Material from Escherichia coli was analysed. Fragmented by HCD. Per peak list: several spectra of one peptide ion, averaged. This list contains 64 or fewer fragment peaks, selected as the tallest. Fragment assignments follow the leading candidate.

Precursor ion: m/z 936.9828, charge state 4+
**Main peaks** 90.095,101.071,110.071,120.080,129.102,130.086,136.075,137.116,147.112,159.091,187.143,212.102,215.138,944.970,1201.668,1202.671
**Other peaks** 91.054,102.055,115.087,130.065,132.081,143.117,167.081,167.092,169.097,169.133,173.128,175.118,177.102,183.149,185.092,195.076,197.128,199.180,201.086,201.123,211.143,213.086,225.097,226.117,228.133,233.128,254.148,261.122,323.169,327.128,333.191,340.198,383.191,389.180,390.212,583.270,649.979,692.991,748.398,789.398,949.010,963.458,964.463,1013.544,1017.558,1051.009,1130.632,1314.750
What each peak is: 187.143 is a(2), 215.138 is b(2), 120.080 is F immonium, 129.102 is y(1)-H2O, 110.071 is H immonium, 159.091 is W immonium, 101.071 is Q immonium, 147.112 is y(1), 212.102 is PN internal, 1202.671 is y(10) isotope, 130.086 is y(1)-NH3, 1201.668 is y(10), 183.149 is PL-CO internal, 383.191 is PLGD internal, 390.212 is y(3), 102.055 is E immonium, 949.010 is y(17)++, 340.198 is PNK internal, 211.143 is PL internal, 583.270 is PLGDAE internal, 333.191 is y(2), 197.128 is b(2)-H2O, 1130.632 is y(9), 225.097 is SH internal, 1314.750 is y(11), 185.092 is SP internal, 169.097 is AP internal, 226.117 is GAP internal, 964.463 is b(20)-H2O++, 167.081 is SP-H2O internal, 201.086 is AE internal, 389.180 is FGSP internal
Sequence: TIIGFGSPNKAGTHDSHGAPLGDAEIALTREQLGWK
Conf.: 90%
PTMs: none
Calculated mass: 3743.9020 Da
Matched intensity: 65%
Bond coverage: 8 of 35
From protein: Transketolase 1 (tktA, P27302)
Position in protein: 245-280
Order taken from the database: T1-I2, I3-A19, P20-E25, L28-L33